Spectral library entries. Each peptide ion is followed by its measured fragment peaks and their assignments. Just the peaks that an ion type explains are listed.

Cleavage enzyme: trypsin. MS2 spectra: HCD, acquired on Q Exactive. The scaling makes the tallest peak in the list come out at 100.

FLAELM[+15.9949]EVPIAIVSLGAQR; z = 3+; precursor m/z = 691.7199
157.134;6[int LA-CO] 175.119;11[y1]
183.149;25[int PI-CO] 185.128;6[int LA]
211.144;14[int PI] 233.165;13[a2]
261.159;10[b2] 282.181;28[int PIA]
374.214;10[y3] 395.266;5[int PIAI]
431.236;79[y4] 439.256;7[int EVPI]
461.243;11[b4] 544.320;30[y5]
631.352;100[y6] 730.420;59[y7]
843.505;25[y8] 850.401;18[b7]
885.469;6[b8-CH4SO] 914.541;31[y9]
921.471;5[a8] 931.457;6[b8-H2O]
949.469;53[b8] 1124.677;25[y11]
1159.605;8[b10] 1230.641;23[b11]
Match confidence: 0.99